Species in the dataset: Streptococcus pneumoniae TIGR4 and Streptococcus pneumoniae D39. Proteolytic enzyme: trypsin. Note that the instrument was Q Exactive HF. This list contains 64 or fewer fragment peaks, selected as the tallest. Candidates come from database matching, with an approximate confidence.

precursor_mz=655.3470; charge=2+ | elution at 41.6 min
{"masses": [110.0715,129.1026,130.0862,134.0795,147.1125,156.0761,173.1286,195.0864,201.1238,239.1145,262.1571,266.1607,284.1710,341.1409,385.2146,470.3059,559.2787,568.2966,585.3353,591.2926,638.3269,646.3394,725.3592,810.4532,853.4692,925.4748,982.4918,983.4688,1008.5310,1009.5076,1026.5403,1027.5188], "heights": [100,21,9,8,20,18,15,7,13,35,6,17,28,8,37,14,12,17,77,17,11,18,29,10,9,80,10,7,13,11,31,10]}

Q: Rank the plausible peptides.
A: LSLRDPQDTHK (0.99)

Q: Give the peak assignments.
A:
m/z 147.1125: y1
m/z 284.1710: y2
m/z 385.2146: y3
m/z 725.3592: y6
m/z 201.1238: b2
m/z 470.3059: b4
m/z 585.3353: b5
m/z 810.4532: b7
m/z 925.4748: b8
m/z 129.1026: y1-H2O
m/z 130.0862: y1-NH3
m/z 266.1607: y2-H2O
m/z 1009.5076: b9-NH3
m/z 173.1286: a2
m/z 646.3394: precursor-H2O^2
m/z 239.1145: internal TH
m/z 110.0715: immonium H

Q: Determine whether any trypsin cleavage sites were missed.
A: 1, after R4.

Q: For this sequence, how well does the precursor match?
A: The calculated m/z comes out at 655.3466, for an error of +0.6 ppm.